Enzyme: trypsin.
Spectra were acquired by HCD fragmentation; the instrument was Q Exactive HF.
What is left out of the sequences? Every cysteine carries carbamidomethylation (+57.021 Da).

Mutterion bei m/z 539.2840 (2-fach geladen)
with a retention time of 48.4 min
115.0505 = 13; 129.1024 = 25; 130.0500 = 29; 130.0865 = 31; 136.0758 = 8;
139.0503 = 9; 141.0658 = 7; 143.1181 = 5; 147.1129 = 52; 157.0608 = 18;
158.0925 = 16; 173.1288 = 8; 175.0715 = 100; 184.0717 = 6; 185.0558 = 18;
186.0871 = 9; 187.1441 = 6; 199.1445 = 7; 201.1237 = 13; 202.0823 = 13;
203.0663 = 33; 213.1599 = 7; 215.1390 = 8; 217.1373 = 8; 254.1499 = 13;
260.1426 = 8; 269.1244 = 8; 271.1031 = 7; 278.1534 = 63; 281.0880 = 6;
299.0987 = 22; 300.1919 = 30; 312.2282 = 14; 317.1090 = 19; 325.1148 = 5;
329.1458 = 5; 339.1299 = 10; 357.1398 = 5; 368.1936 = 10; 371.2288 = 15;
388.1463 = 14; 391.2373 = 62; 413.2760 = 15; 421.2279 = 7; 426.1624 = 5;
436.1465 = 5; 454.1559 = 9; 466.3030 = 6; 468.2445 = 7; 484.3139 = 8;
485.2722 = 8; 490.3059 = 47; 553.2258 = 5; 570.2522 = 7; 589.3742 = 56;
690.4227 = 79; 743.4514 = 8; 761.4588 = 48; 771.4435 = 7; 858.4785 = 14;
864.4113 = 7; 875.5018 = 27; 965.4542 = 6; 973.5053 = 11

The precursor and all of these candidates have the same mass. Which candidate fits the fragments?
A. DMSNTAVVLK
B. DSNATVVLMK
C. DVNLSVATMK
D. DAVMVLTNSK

DSNATVVLMK (B). Matches among the b and y ions: 1 for A, 11 for B, 3 for C and 1 for D.

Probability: 99%
Assigned peaks: [(129.1024, "y1-18"), (130.0865, "y1-17"), (147.1129, "y1"), (158.0925, "int. NA-28"), (173.1288, "int. TV-28"), (175.0715, "a2"), (184.0717, "int. SN-18"), (185.0558, "b2-18"), (186.0871, "int. NA"), (199.1445, "int. VV"), (201.1237, "int. TV"), (202.0823, "int. SN"), (203.0663, "b2"), (213.1599, "int. VL"), (260.1426, "y2-18"), (278.1534, "y2"), (299.0987, "b3-18"), (300.1919, "int. TVV"), (312.2282, "int. VVL"), (317.1090, "b3"), (371.2288, "int. ATVV"), (388.1463, "b4"), (391.2373, "y3"), (413.2760, "int. TVVL"), (490.3059, "y4"), (570.2522, "b6-18"), (589.3742, "y5"), (690.4227, "y6"), (743.4514, "y7-18"), (761.4588, "y7"), (858.4785, "y8-17"), (875.5018, "y8")]